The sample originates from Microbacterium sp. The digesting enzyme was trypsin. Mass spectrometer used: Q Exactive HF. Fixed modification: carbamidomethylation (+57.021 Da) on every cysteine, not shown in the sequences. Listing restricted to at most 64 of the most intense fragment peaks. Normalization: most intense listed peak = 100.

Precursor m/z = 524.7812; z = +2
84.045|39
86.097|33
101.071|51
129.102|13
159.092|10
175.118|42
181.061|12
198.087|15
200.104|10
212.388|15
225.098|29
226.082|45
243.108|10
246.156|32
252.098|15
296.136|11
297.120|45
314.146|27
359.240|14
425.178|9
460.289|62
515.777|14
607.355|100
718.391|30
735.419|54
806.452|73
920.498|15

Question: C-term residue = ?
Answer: Arginine, written R.

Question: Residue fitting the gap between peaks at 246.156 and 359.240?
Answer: Peak-to-peak difference 113.084; matches leucine or isoleucine (L/I), residue mass 113.084.

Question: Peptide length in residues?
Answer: A total of 9 residues.

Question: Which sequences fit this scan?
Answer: QNAQFTLAR, 99%

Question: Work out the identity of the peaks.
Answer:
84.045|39 [imm. Q-NH3]
86.097|33 [imm. L/I]
101.071|51 [a1]
129.102|13 [?]
159.092|10 [?]
175.118|42 [y1]
181.061|12 [?]
198.087|15 [?]
200.104|10 [internal AQ]
212.388|15 [?]
225.098|29 [b2-H2O]
226.082|45 [b2-NH3]
243.108|10 [b2]
246.156|32 [y2]
252.098|15 [?]
296.136|11 [b3-H2O]
297.120|45 [b3-NH3]
314.146|27 [b3]
359.240|14 [y3]
425.178|9 [b4-NH3]
460.289|62 [y4]
515.777|14 [prec-H2O^2]
607.355|100 [y5]
718.391|30 [y6-NH3]
735.419|54 [y6]
806.452|73 [y7]
920.498|15 [y8]

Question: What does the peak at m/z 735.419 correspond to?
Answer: The annotation at m/z 735.419 is y6, which stands for the last 6 residues (QFTLAR), charge 1+.

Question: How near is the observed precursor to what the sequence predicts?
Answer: By calculation the m/z is 524.7803, which means an error of +1.6 ppm.

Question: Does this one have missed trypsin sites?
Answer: There are none.

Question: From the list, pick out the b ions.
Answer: b2 and b3.